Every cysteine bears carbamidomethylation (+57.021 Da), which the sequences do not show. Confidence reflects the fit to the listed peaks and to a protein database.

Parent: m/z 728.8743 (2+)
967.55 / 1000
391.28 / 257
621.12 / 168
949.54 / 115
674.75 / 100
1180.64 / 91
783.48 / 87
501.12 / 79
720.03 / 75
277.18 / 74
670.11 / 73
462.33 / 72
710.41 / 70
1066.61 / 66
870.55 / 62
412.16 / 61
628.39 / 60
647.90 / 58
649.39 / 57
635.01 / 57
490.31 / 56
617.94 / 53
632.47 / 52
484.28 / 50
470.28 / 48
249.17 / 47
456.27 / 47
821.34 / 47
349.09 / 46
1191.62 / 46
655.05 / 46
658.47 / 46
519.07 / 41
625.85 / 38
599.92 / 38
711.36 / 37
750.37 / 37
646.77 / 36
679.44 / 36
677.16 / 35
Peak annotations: 456.27: y4; 783.48: y7 +PTE; 870.55: y8 +S; 967.55: y9 +P; 484.28: y9^2+; 1066.61: y10 +V; 1180.64: y11 +N; 277.18: b2 +LY; 391.28: b3 +N; 490.31: b4 +V; 949.54: y9-18; 249.17: a2; 462.33: a4; 720.03: precursor-18^2+
First choice: LYNVPSPTEHTAK, 99%
Elemental formula: C65H101N17O21
Error: -1.2 ppm
Matched intensity: 59%
Backbone bonds with an ion: 6 of 12
Order not shown by the fragments: L1-Y2, P7-E9, H10-K13

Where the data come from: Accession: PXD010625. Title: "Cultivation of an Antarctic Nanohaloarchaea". Experimental condition: run type: fraction series; organism: Candidatus Nanohaloarchaeum antarcticus with Halorubrum lacusprofundi (enrichment co-culture); material: cells (whole cell protein extract); extract: SDS-PAGE gel slice, in-gel trypsin digest; fraction: gel slice 175-315 kDa. The digestion used trypsin. MS/MS acquired on Orbitrap Fusion Lumos. Fragments were measured at unit resolution, so match them within 0.5 m/z.